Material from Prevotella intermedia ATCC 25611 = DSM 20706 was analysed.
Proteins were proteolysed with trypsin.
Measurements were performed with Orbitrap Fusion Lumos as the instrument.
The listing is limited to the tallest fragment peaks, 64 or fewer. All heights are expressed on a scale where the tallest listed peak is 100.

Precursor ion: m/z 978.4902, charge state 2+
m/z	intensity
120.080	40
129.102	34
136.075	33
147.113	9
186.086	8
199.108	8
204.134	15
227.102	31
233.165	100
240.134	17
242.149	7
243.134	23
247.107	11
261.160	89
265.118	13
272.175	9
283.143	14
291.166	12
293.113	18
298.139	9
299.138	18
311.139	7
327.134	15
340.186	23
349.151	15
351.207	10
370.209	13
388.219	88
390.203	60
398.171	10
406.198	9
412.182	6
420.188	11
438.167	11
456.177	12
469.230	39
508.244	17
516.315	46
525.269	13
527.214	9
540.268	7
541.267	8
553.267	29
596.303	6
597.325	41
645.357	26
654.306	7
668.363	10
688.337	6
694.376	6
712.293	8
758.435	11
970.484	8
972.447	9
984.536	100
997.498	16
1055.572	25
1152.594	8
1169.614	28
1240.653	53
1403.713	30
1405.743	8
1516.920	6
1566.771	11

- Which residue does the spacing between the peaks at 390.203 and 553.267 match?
  The residue matching the gap of 163.064 is tyrosine (Y), residue mass 163.063.

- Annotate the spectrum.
  147.113 → y1
204.134 → y2
291.166 → y3
388.219 → y4
516.315 → y5
645.357 → y6
758.435 → y7
984.536 → y9
1055.572 → y10
1169.614 → y11
1240.653 → y12
1403.713 → y13
1566.771 → y14
261.160 → b2
390.203 → b3
553.267 → b4
972.447 → b8
129.102 → y1-18
370.209 → y4-18
1152.594 → y11-17
233.165 → a2
525.269 → a4
186.086 → AN internal
199.108 → PE-28 internal
227.102 → PE internal
243.134 → LE internal
265.118 → EY-28 internal
293.113 → EY internal
298.139 → APE internal
299.138 → YY-28 internal
327.134 → YY internal
340.186 → PEI internal
349.151 → YAN internal
398.171 → YYA internal
406.198 → LEY internal
412.182 → NAPE internal
420.188 → YANA internal
438.167 → EYY-18 internal
456.177 → EYY internal
469.230 → PEIE internal
527.214 → EYYA internal
597.325 → PEIEK internal
694.376 → PEIEKP internal
120.080 → imm(F)
136.075 → imm(Y)

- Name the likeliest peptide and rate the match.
  FLEYYANAPEIEKPSGK
Posterior probability: 0.99

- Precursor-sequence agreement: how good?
  Since the calculated m/z is 978.4911, the error works out to -0.9 ppm.

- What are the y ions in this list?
  y1, y2, y3, y4, y5, y6, y7, y9, y10, y11, y12, y13 and y14.

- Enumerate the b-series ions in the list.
  b2, b3, b4 and b8.